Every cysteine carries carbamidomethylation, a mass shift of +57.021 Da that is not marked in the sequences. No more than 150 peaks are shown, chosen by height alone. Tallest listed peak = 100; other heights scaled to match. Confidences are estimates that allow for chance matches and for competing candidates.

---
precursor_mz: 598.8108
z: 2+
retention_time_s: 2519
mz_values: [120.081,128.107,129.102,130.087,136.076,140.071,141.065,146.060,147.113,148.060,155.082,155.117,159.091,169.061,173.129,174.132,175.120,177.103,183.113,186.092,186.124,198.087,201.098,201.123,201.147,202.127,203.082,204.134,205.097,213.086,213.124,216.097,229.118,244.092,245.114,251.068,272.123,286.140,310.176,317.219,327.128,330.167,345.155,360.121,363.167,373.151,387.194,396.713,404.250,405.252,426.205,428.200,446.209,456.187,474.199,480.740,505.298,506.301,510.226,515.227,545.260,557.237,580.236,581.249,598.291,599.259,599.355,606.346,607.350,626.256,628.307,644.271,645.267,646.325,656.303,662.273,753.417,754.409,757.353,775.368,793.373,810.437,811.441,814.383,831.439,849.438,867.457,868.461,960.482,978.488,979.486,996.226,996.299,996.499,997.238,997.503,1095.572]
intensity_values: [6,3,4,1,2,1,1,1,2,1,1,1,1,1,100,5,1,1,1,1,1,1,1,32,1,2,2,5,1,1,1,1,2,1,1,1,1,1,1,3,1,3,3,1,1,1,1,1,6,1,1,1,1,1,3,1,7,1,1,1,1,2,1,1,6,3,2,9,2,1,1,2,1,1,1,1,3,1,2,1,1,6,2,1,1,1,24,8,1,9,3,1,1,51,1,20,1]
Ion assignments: [(147.113, "y1 +K"), (204.134, "y2 +G"), (317.219, "y3 +L"), (404.250, "y4 +S"), (505.298, "y5 +T"), (606.346, "y6 +T"), (753.417, "y7 +F"), (810.437, "y8 +G"), (867.457, "y9 +G"), (996.499, "y10 +E"), (1095.572, "y11 +V"), (201.123, "b2 +TV"), (330.167, "b3 +E"), (793.373, "b8"), (129.102, "y1-H2O"), (130.087, "y1-NH3"), (186.124, "y2-H2O"), (396.713, "y8-H2O^2"), (978.488, "y10-H2O"), (183.113, "b2-H2O"), (775.368, "b8-H2O"), (173.129, "a2"), (177.103, "internal GF-CO"), (205.097, "internal GF"), (229.118, "internal VE"), (244.092, "internal EGG"), (286.140, "internal VEG"), (363.167, "internal GGFT"), (120.081, "immonium F"), (174.132, "a2 13C"), (202.127, "b2 13C"), (405.252, "y4 13C"), (506.301, "y5 13C"), (607.350, "y6 13C"), (811.441, "y8 13C"), (868.461, "y9 13C"), (979.486, "y10-H2O 13C"), (997.503, "y10 13C")]
Peptide call: TVEGGFTTSLGK
Certainty: high, 99%
Modifications: none
Precursor mass error: -1.2 ppm
Matched intensity: 82%
Cleavages seen: 11 of 11
Source protein: DNA, SC009 (AO090009000471, Q2UU40)
Protein's organism: Aspergillus oryzae

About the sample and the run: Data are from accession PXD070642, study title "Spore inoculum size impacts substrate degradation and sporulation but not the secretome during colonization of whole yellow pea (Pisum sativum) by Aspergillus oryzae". The study covers Lathyrus oleraceus and Aspergillus oryzae RIB40. Conditions of this sample: material: aqueous extract of colonized pea; time: 7 days; medium: whole yellow pea (solid-state fermentation). Protein cleavage by trypsin. The instrument in this experiment was Orbitrap Exploris 480.